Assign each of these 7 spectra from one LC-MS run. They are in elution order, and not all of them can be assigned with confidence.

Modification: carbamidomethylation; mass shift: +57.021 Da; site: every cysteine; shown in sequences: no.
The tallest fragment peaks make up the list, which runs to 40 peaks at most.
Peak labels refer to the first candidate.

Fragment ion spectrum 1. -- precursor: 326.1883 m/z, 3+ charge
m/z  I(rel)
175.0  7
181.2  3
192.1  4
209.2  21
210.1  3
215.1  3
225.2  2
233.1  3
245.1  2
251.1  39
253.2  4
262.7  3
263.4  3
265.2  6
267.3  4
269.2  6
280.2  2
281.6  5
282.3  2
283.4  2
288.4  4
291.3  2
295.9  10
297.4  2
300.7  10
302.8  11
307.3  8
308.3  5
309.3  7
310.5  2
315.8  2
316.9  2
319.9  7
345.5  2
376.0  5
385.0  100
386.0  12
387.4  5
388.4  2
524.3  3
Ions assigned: 175.0 y1 +R, 387.4 y3 +VL, 524.3 y4 +H, 385.0 y6²⁺ +PF, 302.8 y7³⁺ +H, 209.2 b2 +AH, 295.9 b5²⁺ +PFH, 181.2 a2, 388.4 y3+i
Call: AHPFHVLR
Probability: 98%
Elemental formula: C46H69N15O9
Precursor mass error: +2.9 ppm
Backbone bonds with an ion: 5 of 7

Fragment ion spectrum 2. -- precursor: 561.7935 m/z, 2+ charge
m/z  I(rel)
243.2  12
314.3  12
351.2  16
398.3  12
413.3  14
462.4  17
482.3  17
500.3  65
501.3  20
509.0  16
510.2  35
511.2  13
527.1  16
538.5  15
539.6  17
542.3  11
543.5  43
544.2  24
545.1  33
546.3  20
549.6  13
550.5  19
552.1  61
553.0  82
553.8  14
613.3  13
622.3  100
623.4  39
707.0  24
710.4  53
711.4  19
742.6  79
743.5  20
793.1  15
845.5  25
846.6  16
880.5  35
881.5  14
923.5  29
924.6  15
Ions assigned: 510.2 y4, 710.4 y6 +TV, 880.5 y8 +AV, 243.2 b2 +LE, 314.3 b3 +A, 413.3 b4 +V, 613.3 b6 +TV, 553.0 parent-H2O²⁺, 511.2 y4+i, 711.4 y6+i, 881.5 y8+i
Call: LEAVTVYGDR
Probability: 50%

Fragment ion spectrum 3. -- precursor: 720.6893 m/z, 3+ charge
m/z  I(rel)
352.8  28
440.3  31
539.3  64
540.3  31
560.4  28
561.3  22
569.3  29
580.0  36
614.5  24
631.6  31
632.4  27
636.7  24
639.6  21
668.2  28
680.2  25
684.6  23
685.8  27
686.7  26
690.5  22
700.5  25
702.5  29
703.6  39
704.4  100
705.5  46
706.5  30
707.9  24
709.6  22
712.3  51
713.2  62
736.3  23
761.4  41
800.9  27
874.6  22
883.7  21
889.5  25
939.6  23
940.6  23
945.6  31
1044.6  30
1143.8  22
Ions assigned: 704.4 y6, 352.8 y6²⁺, 580.0 y10²⁺, 636.7 y11²⁺ +L, 700.5 y12²⁺ +Q, 736.3 y13²⁺ +A, 800.9 y14²⁺ +E, 690.5 b7, 761.4 b8 +A, 889.5 b9 +Q, 705.5 y6+i
Call: SSTSVVEAQLPEEVPEGM(ox)VR
Probability: 90%
Elemental formula: C90H150N24O35S
Precursor mass error: +2.1 ppm
Backbone bonds with an ion: 6 of 19
Protein's organism: Leishmania infantum

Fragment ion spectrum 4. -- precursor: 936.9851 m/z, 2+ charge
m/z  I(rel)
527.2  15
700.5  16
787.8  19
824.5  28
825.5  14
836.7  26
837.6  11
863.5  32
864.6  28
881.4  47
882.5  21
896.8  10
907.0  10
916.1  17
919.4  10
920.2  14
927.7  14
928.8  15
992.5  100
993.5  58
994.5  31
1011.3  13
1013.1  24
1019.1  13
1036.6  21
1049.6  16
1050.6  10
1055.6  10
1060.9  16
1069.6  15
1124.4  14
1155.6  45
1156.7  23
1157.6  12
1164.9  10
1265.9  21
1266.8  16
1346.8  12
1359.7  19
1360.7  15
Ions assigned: 527.2 y4, 824.5 y7 +PSI, 992.5 y9 +PA, 1155.6 y10 +Y, 1359.7 y12 +GF, 881.4 b8, 1049.6 b10 +PA, 1346.8 b13 +PSI, 700.5 b7-H2O, 863.5 b8-H2O, 825.5 y7+i, 882.5 b8+i, 993.5 y9+i, 1050.6 b10+i, 1156.7 y10+i, 1360.7 y12+i
Call: SLVLTGFYPAPSIGYCK
Probability: 90%
Elemental formula: C88H133N19O24S
Precursor mass error: +3.5 ppm
Backbone bonds with an ion: 5 of 16
Protein's organism: Leishmania infantum

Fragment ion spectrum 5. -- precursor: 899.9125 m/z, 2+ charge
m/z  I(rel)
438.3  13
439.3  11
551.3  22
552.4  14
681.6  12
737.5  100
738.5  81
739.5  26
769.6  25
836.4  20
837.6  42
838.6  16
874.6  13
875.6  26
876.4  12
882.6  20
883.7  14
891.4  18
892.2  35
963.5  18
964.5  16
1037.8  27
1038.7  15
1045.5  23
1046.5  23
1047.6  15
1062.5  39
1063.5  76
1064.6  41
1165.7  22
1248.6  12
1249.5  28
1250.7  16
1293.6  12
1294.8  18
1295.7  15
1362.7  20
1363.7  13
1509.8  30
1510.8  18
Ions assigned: 438.3 y4, 551.3 y5 +L, 737.5 y7 +GE, 836.4 y8 +V, 1293.6 y12, 892.2 b7, 963.5 b8 +A, 1062.5 b9 +V, 1248.6 b11 +GE, 1045.5 b9-NH3
Call: DFNEEQEAVGELFSGK
Probability: 90%
Elemental formula: C78H115N19O30
Precursor mass error: +2.6 ppm
Backbone bonds with an ion: 6 of 15
Protein's organism: Leishmania infantum

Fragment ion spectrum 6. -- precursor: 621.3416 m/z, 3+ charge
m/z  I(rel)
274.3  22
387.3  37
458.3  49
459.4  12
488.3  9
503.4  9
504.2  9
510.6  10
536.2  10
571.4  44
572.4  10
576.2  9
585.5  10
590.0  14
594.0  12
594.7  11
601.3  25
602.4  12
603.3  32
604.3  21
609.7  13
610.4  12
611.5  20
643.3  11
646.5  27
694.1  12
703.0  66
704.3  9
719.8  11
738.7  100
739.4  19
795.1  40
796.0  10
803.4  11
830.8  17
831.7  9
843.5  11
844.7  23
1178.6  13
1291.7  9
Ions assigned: 387.3 y3 +LVR, 458.3 y4 +A, 571.4 y5 +L, 510.6 y9²⁺, 610.4 y11²⁺ +EA, 830.8 y15²⁺, 643.3 b6, 843.5 b8 +EA, 1178.6 b11 +YDG, 590.0 b11²⁺, 1291.7 b12 +L, 646.5 b12²⁺, 703.0 b13²⁺ +L, 738.7 b14²⁺ +A, 844.7 b16²⁺ +LV, 601.3 y11-H2O²⁺, 694.1 b13-H2O²⁺, 274.3 y2 or b3, 795.1 y14²⁺ or b15²⁺, 459.4 y4+i, 572.4 y5+i
Call: TTAQLQEAYDGLLALVR
Probability: 98%
Elemental formula: C82H136N22O27
Precursor mass error: +4.5 ppm
Backbone bonds with an ion: 8 of 16
Protein's organism: Leishmania infantum

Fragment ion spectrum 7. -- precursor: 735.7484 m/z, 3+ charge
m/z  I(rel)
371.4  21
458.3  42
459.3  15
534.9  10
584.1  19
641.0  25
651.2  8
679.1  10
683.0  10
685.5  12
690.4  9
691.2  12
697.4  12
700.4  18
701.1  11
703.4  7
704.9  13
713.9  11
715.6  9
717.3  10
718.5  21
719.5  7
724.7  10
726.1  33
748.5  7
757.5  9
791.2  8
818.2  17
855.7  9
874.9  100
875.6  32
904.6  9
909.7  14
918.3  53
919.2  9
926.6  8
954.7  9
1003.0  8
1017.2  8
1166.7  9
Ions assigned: 371.4 y3 +PVR, 458.3 y4 +S, 685.5 y6 +NI, 926.6 y8 +LQ, 726.1 y14²⁺, 1166.7 b13, 584.1 b13²⁺, 818.2 b17²⁺, 874.9 b18²⁺ +I, 918.3 y18²⁺ or b19²⁺, 459.3 y4+i
Call: IGEATDPAVAAAVLLQNISPVR
Probability: 90%
Elemental formula: C97H165N27O31
Precursor mass error: +3.1 ppm
Backbone bonds with an ion: 7 of 21
Protein's organism: Leishmania infantum

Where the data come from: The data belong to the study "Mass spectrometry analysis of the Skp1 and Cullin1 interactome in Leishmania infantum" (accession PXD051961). Source species: Leishmania infantum. Affinity purification–mass spectrometry was used to define the interactomes of the Cullin-1-RING ligase components SKP1 and CUL1 in Leishmania infantum promastigotes. Lines expressing endogenously tagged 3xmyc-mCherry::SKP1 or 3xmyc-mCherry::CUL1 (three replicates each) were immunoprecipitated with anti-myc beads and compared to the untagged parental Cas9 T7 line (two replicates) as a negative control. Experimental condition: material: promastigote cells; genotype: 3xmyc-mCherry::SKP1 tagged; treatment: anti-myc pull-down, bait SKP1; extract: anti-myc immunoprecipitate, on-bead tryptic digest. The protease here was trypsin. Instrument: LTQ Orbitrap Velos (fragmentation by CID). Expect fragment mass errors of up to 0.5 m/z.